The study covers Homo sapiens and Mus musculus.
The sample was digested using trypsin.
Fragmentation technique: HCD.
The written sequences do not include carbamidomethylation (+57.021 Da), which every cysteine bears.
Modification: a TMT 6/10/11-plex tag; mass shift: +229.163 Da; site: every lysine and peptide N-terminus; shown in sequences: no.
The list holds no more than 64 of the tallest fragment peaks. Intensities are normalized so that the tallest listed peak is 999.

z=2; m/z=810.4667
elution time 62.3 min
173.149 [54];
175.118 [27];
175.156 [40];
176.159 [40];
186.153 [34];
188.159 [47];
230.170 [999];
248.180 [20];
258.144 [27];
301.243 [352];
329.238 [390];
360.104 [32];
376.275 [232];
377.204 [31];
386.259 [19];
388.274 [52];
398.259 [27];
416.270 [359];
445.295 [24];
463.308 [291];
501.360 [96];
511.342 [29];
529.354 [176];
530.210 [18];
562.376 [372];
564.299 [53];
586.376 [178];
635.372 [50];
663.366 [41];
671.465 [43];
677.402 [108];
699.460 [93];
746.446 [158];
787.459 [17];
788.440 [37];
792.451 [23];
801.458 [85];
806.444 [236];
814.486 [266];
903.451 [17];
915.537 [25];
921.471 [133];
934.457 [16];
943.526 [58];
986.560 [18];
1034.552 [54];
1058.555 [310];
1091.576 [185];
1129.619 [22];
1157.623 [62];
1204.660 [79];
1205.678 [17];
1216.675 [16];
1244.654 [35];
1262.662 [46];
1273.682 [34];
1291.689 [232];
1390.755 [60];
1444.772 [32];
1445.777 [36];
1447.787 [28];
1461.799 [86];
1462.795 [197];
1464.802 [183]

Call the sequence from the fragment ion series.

Precursor m/z = 810.4667, charge = 2+, neutral mass = 1618.919 Da.

Reading the y ions from the C-terminus, with water plus a proton (19.018) as the start:
y1 376.275: +357.257 = K(+229.16)
y2 463.308: +87.033 = S
y3 562.376: +99.068 = V
y4 677.402: +115.026 = D
y5 806.444: +129.042 = E
y6 921.471: +115.027 = D
y7 1034.552: +113.081 = L/I
y8 1091.576: +57.024 = G
y9 1204.660: +113.084 = L/I
y10 1291.689: +87.029 = S
Taking the last y ion from MH+ leaves 328.24 = V with the terminal +229.16

The b-ion series, read from the N-terminus, with a start of 1.007 (one proton):
b1 329.238: +328.231 = V with the terminal +229.16
b2 416.270: +87.032 = S
b3 529.354: +113.084 = L/I
b4 586.376: +57.022 = G
b5 699.460: +113.084 = L/I
b6 814.486: +115.026 = D
b7 943.526: +129.040 = E
b8 1058.555: +115.029 = D
b9 1157.623: +99.068 = V
b10 1244.654: +87.031 = S
Gap between the last b ion and the whole peptide (MH+, less water): 357.26 = K(+229.16)

The matching sequence is VSLGLDEDVSK, which has a calculated mass of 1618.918 Da. Telling L from I takes more than these masses.

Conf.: 0.99
Explained peaks:
230.170	intact tag
258.144	int SLG
301.243	a1
329.238	b1
360.104	int DED
376.275	y1
388.274	a2
398.259	b2-H2O
416.270	b2
445.295	y2-H2O
463.308	y2
501.360	a3
511.342	b3-H2O
529.354	b3
562.376	y3
586.376	b4
671.465	a5
677.402	y4
699.460	b5
788.440	y5-H2O
801.458	p-H2O 2+
806.444	y5
814.486	b6
915.537	a7
921.471	y6
943.526	b7
1034.552	y7
1058.555	b8
1091.576	y8
1157.623	b9
1204.660	y9
1244.654	b10
1273.682	y10-H2O
1291.689	y10